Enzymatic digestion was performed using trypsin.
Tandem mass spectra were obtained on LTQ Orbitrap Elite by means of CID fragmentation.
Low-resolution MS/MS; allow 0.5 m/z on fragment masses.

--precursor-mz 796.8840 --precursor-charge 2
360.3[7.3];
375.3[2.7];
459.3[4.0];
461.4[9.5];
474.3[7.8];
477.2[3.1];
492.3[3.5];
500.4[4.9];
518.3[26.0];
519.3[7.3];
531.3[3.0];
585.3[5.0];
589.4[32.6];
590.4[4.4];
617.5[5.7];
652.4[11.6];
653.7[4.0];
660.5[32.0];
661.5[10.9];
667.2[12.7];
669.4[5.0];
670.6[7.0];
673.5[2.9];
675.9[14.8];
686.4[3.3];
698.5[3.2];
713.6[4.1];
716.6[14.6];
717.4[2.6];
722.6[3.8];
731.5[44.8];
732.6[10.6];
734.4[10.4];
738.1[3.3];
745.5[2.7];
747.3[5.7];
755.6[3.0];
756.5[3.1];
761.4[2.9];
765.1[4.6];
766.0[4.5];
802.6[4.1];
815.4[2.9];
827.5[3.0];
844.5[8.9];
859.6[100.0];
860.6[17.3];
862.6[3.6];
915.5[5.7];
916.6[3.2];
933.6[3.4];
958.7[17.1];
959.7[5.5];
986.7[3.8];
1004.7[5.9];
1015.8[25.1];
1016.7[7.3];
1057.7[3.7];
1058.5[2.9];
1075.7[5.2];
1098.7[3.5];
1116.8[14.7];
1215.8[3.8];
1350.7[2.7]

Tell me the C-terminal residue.
Arginine, i.e. R.

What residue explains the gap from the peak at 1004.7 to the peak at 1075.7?
Observed 71.0, residue mass 71.0, matched to alanine (A).

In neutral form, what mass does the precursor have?
1591.753 Da, i.e. (m/z − 1.00728) × 2.

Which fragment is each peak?
360.3 -> y3, 459.3 -> b4-H2O, 461.4 -> y4, 500.4 -> y5-H2O, 518.3 -> y5, 519.3 -> y5 isotope, 589.4 -> y6, 590.4 -> y6 isotope, 617.5 -> b6-H2O, 660.5 -> y7, 661.5 -> y7 isotope, 667.2 -> y15-H2O 2+, 675.9 -> y15 2+, 713.6 -> y8-H2O, 716.6 -> b7-H2O, 717.4 -> b7-H2O isotope, 731.5 -> y8, 732.6 -> y8 isotope, 734.4 -> b7, 802.6 -> y9, 844.5 -> b9-H2O, 859.6 -> y10, 860.6 -> y10 isotope, 862.6 -> b9, 915.5 -> b10-H2O, 916.6 -> b10-H2O isotope, 933.6 -> b10, 958.7 -> y11, 959.7 -> y11 isotope, 986.7 -> b11-H2O, 1004.7 -> b11, 1015.8 -> y12, 1016.7 -> y12 isotope, 1057.7 -> b12-H2O, 1058.5 -> b12-H2O isotope, 1075.7 -> b12, 1098.7 -> y13-H2O, 1116.8 -> y13, 1215.8 -> b14-H2O, 1350.7 -> y15

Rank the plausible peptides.
LESM[Oxidation]TGVGAAAAGTGQR [near certain]

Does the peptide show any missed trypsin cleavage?
No missed cleavages.

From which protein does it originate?
Period circadian protein (per, P07663), residues 215 to 231.

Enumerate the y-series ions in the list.
y3, y4, y5, y6, y7, y8, y9, y10, y11, y12, y13 and y15.

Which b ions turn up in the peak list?
b7, b9, b10, b11 and b12.